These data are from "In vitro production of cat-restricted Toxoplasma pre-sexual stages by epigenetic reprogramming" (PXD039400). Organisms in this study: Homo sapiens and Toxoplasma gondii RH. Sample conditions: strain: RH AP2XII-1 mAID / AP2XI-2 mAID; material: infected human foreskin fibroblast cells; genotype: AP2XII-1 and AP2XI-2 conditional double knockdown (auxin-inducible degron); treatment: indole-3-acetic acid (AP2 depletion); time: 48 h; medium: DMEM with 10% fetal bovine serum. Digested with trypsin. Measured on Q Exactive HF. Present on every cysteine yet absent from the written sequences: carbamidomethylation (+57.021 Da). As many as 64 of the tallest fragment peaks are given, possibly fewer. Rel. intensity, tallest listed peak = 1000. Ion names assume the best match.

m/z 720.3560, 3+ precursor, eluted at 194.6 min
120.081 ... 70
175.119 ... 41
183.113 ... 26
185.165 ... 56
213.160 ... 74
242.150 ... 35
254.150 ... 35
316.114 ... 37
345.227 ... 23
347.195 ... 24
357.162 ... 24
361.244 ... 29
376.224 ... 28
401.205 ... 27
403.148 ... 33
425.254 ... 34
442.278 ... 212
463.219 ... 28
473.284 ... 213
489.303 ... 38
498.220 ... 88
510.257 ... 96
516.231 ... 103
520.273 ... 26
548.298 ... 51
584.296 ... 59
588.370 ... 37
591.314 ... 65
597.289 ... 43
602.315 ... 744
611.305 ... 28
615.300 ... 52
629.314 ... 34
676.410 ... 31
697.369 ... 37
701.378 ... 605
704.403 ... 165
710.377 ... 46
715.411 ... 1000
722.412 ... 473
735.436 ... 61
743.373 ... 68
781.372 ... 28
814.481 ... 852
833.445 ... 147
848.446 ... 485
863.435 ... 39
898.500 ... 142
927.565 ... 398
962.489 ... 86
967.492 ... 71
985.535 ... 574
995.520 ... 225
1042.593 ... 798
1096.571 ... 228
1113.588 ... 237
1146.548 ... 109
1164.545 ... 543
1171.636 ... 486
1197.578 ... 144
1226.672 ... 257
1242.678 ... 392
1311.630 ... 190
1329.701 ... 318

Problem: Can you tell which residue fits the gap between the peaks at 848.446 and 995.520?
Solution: Observed 147.074, residue mass 147.068, matched to phenylalanine (F).

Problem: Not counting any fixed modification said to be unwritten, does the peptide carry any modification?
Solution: No modifications to list.

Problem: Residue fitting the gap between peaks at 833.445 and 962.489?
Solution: A difference of 129.044 is observed; it matches glutamate (E), residue mass 129.043.

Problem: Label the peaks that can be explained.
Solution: y1 175.119 | y3 345.227 | y4 442.278 | y5 602.315 | y6 701.378 | y7 848.446 | y8 995.520 | y10 1197.578 | b4 520.273 | b5 591.314 | b6 704.403 | b7 833.445 | b8 962.489 | b10 1164.545 | b11 1311.630 | y4-NH3 425.254 | b10-H2O 1146.548 | a6 676.410 | int VCP 357.162 | int IYDA 463.219 | Imm-F 120.081

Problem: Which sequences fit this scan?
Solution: KIYDAIEESDFFVCPVAR, near certain

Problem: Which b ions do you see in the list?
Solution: b4, b5, b6, b7, b8, b10 and b11.

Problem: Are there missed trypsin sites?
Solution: Count: 1. Location: after K1.

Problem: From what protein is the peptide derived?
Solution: phosphoserine transaminase (TGRH88_058720, A0A7J6JT07, Toxoplasma gondii), residues 339 to 356.